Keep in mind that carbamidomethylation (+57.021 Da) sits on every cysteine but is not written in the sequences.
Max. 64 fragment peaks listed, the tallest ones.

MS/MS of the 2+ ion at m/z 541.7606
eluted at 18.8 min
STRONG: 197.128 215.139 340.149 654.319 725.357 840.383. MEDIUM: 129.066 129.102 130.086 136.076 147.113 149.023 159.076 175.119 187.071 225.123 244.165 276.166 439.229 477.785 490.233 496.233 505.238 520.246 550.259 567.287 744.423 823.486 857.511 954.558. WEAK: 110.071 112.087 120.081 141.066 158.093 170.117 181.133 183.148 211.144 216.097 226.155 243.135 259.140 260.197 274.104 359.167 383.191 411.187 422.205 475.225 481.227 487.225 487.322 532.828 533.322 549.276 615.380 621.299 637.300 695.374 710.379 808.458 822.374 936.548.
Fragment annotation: 175.119 = y(1) +R, 276.166 = y(2) +T, 439.229 = y(3) +Y, 567.287 = y(4) +Q, 654.319 = y(5) +S, 725.357 = y(6) +A, 840.383 = y(7) +D, 243.135 = b(2) +EI, 158.093 = y(1)-NH3, 259.140 = y(2)-NH3, 422.205 = y(3)-NH3, 549.276 = y(4)-H2O, 550.259 = y(4)-NH3, 822.374 = y(7)-H2O, 225.123 = b(2)-H2O, 340.149 = b(3)-H2O, 411.187 = b(4)-H2O, 215.139 = a(2), 141.066 = internal AS-H2O, 159.076 = internal AS, 187.071 = internal DA, 216.097 = internal SQ, 274.104 = internal DAS, 112.087 = imm(R-NH3), 136.076 = imm(Y)
Assignment: EIDASQYTR - 99%
Modified residues: none
Elemental formula: C45H71N13O18
Calculated mass: 1081.5040 Da
Precursor error: +2.4 ppm
Explained intensity: 59%
Cleavages seen: 7 of 8
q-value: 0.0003
Measured neutral mass: 1081.507 Da

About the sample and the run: Digestion protease: trypsin. The instrument was Q Exactive, and the fragmentation method was HCD.